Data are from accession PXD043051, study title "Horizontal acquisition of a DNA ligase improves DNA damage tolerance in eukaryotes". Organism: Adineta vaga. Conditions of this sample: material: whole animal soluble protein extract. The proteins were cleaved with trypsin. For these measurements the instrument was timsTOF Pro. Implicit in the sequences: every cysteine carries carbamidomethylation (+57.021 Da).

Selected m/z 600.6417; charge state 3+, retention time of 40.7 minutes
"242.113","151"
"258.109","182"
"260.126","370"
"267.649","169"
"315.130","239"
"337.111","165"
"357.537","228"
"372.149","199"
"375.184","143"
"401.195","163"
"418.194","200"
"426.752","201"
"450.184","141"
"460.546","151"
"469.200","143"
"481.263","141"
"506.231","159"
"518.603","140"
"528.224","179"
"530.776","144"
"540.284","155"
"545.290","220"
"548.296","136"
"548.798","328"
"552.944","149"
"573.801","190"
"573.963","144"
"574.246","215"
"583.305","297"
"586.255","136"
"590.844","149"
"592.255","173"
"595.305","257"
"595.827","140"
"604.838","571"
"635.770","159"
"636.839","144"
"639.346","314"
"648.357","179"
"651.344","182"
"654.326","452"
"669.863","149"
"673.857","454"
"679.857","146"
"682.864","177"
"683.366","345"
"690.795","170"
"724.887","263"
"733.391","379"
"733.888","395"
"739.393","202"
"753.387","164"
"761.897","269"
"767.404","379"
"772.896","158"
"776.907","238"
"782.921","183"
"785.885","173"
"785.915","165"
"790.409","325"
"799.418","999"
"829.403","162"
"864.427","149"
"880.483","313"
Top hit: KTTADHIISQISSTGGPS - firm
Molecular formula: C75H126N22O29
Matched intensity: 45%
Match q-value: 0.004
Observed mass: 1798.903 Da
Specificity: one end was not made by the enzyme
Fragment ions:
"242.113","151" [y(3)-H2O]
"258.109","182" [unknown]
"260.126","370" [y(3)]
"267.649","169" [unknown]
"315.130","239" [unknown]
"337.111","165" [unknown]
"357.537","228" [unknown]
"372.149","199" [unknown]
"375.184","143" [unknown]
"401.195","163" [unknown]
"418.194","200" [y(5)]
"426.752","201" [unknown]
"450.184","141" [unknown]
"460.546","151" [unknown]
"469.200","143" [unknown]
"481.263","141" [unknown]
"506.231","159" [unknown]
"518.603","140" [unknown]
"528.224","179" [unknown]
"530.776","144" [unknown]
"540.284","155" [unknown]
"545.290","220" [unknown]
"548.296","136" [b(10)^2]
"548.798","328" [unknown]
"552.944","149" [unknown]
"573.801","190" [unknown]
"573.963","144" [unknown]
"574.246","215" [y(7)-H2O]
"583.305","297" [unknown]
"586.255","136" [unknown]
"590.844","149" [unknown]
"592.255","173" [y(7)]
"595.305","257" [unknown]
"595.827","140" [b(11)-H2O^2]
"604.838","571" [b(11)^2]
"635.770","159" [unknown]
"636.839","144" [unknown]
"639.346","314" [b(12)-H2O^2]
"648.357","179" [b(12)^2]
"651.344","182" [unknown]
"654.326","452" [b(6)]
"669.863","149" [unknown]
"673.857","454" [unknown]
"679.857","146" [unknown]
"682.864","177" [b(13)-H2O^2]
"683.366","345" [b(13)-NH3^2]
"690.795","170" [unknown]
"724.887","263" [unknown]
"733.391","379" [b(14)-H2O^2]
"733.888","395" [b(14)-NH3^2]
"739.393","202" [unknown]
"753.387","164" [unknown]
"761.897","269" [b(15)-H2O^2]
"767.404","379" [b(7)]
"772.896","158" [unknown]
"776.907","238" [unknown]
"782.921","183" [unknown]
"785.885","173" [y(16)^2]
"785.915","165" [unknown]
"790.409","325" [b(16)-H2O^2]
"799.418","999" [b(16)^2]
"829.403","162" [unknown]
"864.427","149" [unknown]
"880.483","313" [b(8)]